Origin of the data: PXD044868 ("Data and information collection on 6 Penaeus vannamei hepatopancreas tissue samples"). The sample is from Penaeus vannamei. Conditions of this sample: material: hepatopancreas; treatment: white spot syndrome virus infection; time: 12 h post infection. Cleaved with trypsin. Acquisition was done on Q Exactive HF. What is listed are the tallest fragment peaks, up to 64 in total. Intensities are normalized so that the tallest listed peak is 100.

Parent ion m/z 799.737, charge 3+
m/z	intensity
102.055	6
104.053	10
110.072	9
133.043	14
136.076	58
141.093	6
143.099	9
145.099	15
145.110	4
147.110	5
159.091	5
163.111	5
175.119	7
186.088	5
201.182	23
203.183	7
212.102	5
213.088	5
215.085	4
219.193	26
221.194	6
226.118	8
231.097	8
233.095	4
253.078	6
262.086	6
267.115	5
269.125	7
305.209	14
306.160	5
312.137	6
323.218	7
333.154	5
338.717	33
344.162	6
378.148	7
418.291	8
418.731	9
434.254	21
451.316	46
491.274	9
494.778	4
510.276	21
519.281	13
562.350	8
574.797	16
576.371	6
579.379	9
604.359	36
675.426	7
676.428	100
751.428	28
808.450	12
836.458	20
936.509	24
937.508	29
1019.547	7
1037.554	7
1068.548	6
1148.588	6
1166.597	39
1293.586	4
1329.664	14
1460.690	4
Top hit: (itraq8)-EGLFGQTEYMTC(cam)PQK(itraq8)
Match confidence: 99%
Chemical formula: C91[13C]14H165N25[15N]2O32S2; Intensity explained: 71%; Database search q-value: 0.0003; Organism: Penaeus vannamei; Neutral mass: 2396.189 Da; Residues the ladder does not order: none
Interpreted peaks: immonium E (102.055), immonium M (104.053), immonium C(cam) (133.043), immonium Y (136.076), int GQ (186.088), int TE-18 (213.088), int MT-18 (215.085), int PQ (226.118), int TE (231.097), int MT (233.095), int TC(cam) (262.086), tag ion (305.209), int FGQ (333.154), y(3)(2+) (338.717), y(4)(2+) (418.731), b(1) (434.254), y(1) (451.316), b(2) (491.274), y(2)-17 (562.350), a(3) (576.371), y(2) (579.379), b(3) (604.359), y(3) (676.428), b(4) (751.428), b(5) (808.450), y(4) (836.458), b(6) (936.509), y(5) (937.508), b(7)-18 (1019.547), b(7) (1037.554), y(6) (1068.548), b(8)-18 (1148.588), b(8) (1166.597), b(9) (1329.664), b(10) (1460.690)